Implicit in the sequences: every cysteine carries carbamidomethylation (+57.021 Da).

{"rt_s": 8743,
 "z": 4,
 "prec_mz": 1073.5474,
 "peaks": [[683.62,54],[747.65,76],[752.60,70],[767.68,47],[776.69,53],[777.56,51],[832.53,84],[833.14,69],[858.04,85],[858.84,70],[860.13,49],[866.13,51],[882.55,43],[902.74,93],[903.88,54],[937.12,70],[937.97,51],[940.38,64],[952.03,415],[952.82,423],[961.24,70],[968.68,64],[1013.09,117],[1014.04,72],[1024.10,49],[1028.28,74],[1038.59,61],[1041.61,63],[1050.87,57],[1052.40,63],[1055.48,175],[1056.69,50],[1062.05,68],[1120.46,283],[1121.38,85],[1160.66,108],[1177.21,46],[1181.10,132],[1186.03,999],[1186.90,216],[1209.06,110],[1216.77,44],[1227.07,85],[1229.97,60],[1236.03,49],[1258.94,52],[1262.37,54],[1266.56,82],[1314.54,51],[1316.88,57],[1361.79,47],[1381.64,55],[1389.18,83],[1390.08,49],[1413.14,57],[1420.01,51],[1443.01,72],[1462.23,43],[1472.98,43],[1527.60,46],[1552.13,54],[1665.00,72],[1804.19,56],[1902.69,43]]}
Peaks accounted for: none
Best candidate: no confident match
Neutral mass: 4290.160 Da

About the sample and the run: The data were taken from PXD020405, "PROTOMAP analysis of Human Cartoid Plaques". The sample was sourced from Homo sapiens. Recorded for this sample: material: carotid atherosclerotic plaque tissue; clinical group: carotid atherosclerosis; method: SDS-PAGE in-gel tryptic digest, label-free LC-MS/MS; fraction: gel band 2. Proteins were digested with trypsin. Precursor fragmentation: CID. Expect fragment mass errors of up to 0.5 m/z.